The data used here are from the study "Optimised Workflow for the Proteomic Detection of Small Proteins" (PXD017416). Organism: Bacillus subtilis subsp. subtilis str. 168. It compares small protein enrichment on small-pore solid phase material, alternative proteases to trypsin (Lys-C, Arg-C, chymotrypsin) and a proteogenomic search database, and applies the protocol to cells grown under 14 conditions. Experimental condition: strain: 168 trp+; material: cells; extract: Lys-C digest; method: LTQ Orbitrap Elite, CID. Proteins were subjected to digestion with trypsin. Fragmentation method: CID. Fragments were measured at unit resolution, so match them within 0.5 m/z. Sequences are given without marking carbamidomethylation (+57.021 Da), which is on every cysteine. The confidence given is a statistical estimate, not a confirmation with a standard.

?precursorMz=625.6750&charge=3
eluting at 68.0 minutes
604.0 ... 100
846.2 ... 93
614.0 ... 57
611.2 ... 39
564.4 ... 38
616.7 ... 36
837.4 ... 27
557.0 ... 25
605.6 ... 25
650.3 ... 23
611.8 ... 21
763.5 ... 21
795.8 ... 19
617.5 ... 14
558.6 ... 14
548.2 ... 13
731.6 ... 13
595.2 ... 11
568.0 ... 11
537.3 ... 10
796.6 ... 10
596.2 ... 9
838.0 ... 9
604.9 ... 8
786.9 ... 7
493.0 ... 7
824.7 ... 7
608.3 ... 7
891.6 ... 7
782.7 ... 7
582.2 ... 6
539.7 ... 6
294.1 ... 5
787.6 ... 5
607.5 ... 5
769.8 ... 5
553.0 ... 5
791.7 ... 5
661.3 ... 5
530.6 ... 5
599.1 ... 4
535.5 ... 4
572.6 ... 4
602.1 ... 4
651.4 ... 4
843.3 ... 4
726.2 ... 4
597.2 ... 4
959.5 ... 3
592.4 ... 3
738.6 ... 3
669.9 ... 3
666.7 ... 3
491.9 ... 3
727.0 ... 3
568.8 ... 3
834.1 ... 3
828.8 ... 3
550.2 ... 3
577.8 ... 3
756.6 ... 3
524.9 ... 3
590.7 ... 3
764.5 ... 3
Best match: AITQERK(+43.01)NQLINEFK
Confidence in the match: moderate
Measured neutral mass: 1874.003 Da
Ion assignments: y2 (294.1) | y4 (537.3) | y5 (650.3) | y6 (763.5) | y7 (891.6) | y11^2 (731.6) | y12^2 (795.8) | y13^2 (846.2) | y13^3 (564.4) | b9^2 (557.0) | b11^2 (669.9) | y5+i (651.4) | y6+i (764.5)